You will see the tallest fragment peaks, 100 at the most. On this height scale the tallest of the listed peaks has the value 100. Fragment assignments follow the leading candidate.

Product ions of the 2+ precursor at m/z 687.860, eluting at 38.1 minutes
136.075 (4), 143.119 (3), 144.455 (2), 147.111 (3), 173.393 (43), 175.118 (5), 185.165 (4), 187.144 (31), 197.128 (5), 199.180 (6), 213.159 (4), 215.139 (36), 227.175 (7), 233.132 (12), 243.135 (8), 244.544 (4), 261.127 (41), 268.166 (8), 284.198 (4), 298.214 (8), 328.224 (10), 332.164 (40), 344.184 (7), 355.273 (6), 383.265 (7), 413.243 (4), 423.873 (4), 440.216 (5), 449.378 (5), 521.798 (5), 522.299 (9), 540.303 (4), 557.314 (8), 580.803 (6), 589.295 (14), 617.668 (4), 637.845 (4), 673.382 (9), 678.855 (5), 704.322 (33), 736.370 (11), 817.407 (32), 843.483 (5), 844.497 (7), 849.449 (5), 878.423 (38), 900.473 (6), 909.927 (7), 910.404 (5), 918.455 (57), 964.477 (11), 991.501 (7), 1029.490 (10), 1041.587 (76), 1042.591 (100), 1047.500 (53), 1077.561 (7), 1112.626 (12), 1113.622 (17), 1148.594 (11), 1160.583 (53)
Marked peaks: 175.118 is y1 | 187.144 is a2 | 197.128 is b2-H2O | 215.139 is b2 | 328.224 is b3 | 344.184 is internal-LET | 540.303 is b5-H2O | 589.295 is y5 | 678.855 is parent-H2O^2 | 704.322 is y6 | 817.407 is y7 | 918.455 is y8 | 1029.490 is y9-H2O | 1047.500 is y9 | 1160.583 is y10
Candidate: TLLETIDAEVDR
Estimated confidence: confident
Modifications: none
Theoretical neutral mass: 1373.7038 Da
Share of listed intensity explained: 37%
Bonds covered: 7 of 11
Protein: histidine kinase (kdpD1, A0A0D8FTC6)
Order not fixed by the main ion series: T1-L2, A8-D11
Probably mixed in: LIALDLGSM(+15.99)VAGAK [z=2] - 227.175 is b2 | 298.214 is b3 | 736.370 is y8 | 849.449 is y9 | 964.477 is y10 | 1077.561 is y11 | 1148.594 is y12

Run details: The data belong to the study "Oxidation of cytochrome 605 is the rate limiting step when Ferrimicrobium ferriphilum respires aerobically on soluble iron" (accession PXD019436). Organism(s): Ferrimicrobium acidiphilum DSM 19497. Conditions of this sample: run type: fraction series; strain: DSM 19497; material: cells; fraction: basic reverse phase fraction 05. Peptides were produced with trypsin as the protease. Instrument and fragmentation method: Orbitrap Fusion, HCD.